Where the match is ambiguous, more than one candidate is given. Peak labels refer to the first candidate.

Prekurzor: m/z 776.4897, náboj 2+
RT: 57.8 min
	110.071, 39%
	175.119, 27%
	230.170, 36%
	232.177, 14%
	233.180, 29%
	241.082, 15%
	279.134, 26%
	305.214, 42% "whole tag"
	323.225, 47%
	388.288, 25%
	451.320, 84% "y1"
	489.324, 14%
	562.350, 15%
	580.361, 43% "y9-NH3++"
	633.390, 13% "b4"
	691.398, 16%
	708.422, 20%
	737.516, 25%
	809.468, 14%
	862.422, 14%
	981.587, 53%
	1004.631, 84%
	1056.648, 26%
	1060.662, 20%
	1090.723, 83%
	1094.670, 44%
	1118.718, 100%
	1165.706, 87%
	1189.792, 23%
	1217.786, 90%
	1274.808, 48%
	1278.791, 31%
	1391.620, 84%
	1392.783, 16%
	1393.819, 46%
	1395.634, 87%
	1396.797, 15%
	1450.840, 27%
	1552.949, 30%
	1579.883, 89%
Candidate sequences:
1. (tmtpro)-AGTVIANVAK(tmtpro) 60%
2. (tmtpro)-M(ox)RLLFLAVLR 10%
The fragments do not clearly separate these candidates.
Observed mass: 1550.965 Da

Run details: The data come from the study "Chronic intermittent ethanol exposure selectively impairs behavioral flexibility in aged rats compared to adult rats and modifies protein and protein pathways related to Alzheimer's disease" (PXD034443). Species: Rattus norvegicus. Sample details: material: hippocampus; time: aged (70 weeks old at start); tmt mix: ethanol gavage and water gavage rats; fraction: 13. The protease here was trypsin. Mass spectrometer used: Q Exactive HF.